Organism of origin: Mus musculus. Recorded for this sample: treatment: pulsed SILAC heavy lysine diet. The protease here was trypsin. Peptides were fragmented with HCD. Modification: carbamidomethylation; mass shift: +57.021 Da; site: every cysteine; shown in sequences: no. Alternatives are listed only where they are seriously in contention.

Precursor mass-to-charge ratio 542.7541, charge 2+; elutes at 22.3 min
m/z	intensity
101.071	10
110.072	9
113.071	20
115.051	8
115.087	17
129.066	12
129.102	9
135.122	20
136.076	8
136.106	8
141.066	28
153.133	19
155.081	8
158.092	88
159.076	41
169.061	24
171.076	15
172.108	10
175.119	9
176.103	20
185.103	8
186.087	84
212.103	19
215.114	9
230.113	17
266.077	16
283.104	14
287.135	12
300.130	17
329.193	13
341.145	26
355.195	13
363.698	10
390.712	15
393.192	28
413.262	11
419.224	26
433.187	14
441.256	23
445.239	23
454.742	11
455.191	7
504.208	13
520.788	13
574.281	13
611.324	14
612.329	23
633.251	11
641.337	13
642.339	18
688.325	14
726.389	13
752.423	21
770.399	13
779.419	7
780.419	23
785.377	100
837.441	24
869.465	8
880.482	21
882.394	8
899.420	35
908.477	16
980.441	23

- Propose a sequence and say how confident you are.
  {"NANPNEYEK[Label:13C(6)]": "near certain"}

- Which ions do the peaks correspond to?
  153.133: y1
445.239: y3
574.281: y4
688.325: y5
785.377: y6
393.192: y6++
899.420: y7
186.087: b2
300.130: b3
135.122: y1-H2O
136.106: y1-NH3
882.394: y7-NH3
169.061: b2-NH3
283.104: b3-NH3
158.092: a2
341.145: internal-PNE
455.191: internal-NPNE
504.208: internal-PNEY
633.251: internal-PNEYE
136.076: Y immonium

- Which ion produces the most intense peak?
  m/z 785.377 is identified as y6, representing the last 6 residues (PNEYEK), charge 1+.

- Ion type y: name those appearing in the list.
  y1, y3, y4, y5, y6 and y7.

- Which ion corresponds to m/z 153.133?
  The identity of the m/z 153.133 peak is y1: the last residue (K), charge 1+.